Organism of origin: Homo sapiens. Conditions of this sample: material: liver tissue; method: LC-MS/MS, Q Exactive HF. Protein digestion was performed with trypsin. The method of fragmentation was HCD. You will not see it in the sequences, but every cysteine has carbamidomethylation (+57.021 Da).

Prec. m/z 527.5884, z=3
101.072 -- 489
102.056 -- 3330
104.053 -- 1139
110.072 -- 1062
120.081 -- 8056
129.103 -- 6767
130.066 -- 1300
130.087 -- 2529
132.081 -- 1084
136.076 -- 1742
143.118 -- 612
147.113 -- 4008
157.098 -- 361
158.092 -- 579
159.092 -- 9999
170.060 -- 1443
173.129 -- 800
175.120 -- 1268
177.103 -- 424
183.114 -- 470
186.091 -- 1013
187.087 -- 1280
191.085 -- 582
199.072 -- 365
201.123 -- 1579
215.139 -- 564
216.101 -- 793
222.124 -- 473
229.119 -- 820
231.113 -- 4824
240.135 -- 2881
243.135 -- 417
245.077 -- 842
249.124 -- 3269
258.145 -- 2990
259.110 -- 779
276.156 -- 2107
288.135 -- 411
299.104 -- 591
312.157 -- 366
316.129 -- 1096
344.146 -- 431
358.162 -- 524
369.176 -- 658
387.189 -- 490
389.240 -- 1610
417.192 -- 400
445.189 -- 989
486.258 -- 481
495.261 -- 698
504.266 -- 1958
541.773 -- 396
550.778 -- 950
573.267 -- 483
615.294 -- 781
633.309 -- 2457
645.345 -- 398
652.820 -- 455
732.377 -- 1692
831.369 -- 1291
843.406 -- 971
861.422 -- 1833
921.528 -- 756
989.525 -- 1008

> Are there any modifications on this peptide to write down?
Negative.

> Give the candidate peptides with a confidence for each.
EFWEKEVEDIEK
Conf.: 99%

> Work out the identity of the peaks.
147.113 -> y1, 276.156 -> y2, 389.240 -> y3, 504.266 -> y4, 633.309 -> y5, 732.377 -> y6, 861.422 -> y7, 495.261 -> y8++, 652.820 -> y10++, 129.103 -> y1-H2O, 130.087 -> y1-NH3, 258.145 -> y2-H2O, 130.066 -> y2-NH3++, 486.258 -> y4-H2O, 615.294 -> y5-H2O, 843.406 -> y7-H2O, 550.778 -> y9-H2O++, 259.110 -> b2-H2O, 445.189 -> b3-H2O, 831.369 -> b6-H2O, 102.056 -> a1, 249.124 -> a2, 201.123 -> EV-CO internal, 215.139 -> IE-CO internal, 229.119 -> EV internal, 243.135 -> IE internal, 245.077 -> ED internal, 288.135 -> WE-CO internal, 316.129 -> WE internal, 344.146 -> VED internal, 358.162 -> EVE internal, 369.176 -> EKE-H2O internal, 387.189 -> EKE internal, 573.267 -> WEKE internal, 120.081 -> imm F, 159.092 -> imm W

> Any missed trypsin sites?
1, located after K5.

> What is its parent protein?
Phosphoenolpyruvate carboxykinase, cytosolic [GTP] (PCK1, P35558), residues 583 to 594.